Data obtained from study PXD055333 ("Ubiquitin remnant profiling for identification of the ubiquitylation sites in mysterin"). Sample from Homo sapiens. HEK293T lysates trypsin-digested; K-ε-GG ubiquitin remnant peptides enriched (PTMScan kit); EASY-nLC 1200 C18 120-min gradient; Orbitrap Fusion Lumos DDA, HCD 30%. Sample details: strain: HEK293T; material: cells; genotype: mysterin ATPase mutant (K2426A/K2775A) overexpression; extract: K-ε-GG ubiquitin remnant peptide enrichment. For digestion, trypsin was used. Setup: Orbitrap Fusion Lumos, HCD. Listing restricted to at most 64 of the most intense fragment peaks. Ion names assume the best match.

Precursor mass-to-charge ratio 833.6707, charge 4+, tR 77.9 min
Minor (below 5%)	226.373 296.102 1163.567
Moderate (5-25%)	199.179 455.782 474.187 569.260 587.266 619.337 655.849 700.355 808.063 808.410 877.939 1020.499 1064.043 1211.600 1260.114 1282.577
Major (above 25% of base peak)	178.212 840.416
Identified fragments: 455.782 -> y8(2+), 619.337 -> y11(2+) +PDD, 877.939 -> y14(2+) +C(+57.02)K(+114.04)D, 1020.499 -> y17(2+) +AVD, 1211.600 -> y21(2+), 808.063 -> y21(3+), 1260.114 -> y22(2+) +P, 840.416 -> y22(3+), 474.187 -> b5, 587.266 -> b6 +L, 700.355 -> b7 +I, 569.260 -> b6-18
Suggested sequence: SGEEALIIPPDAVAVDC(+57.02)K(+114.04)DPDDVVPVGQRR [90%]
PTMs: carbamidomethylation on C17 and a diglycine remnant of ubiquitin on K18 | Precursor mass error: +0.7 ppm | Intensity explained: 71% | Cleavages seen: 9 of 29 | From protein: Integral membrane protein 2B (ITM2B, Q9Y287) | Position in protein: 22-51 | Taxon: Homo sapiens | Observed mass: 3330.654 Da | Stretches of unproven order: S1-A5, P10-V13, A14-D16, C17-D19, P20-D22, V23-R30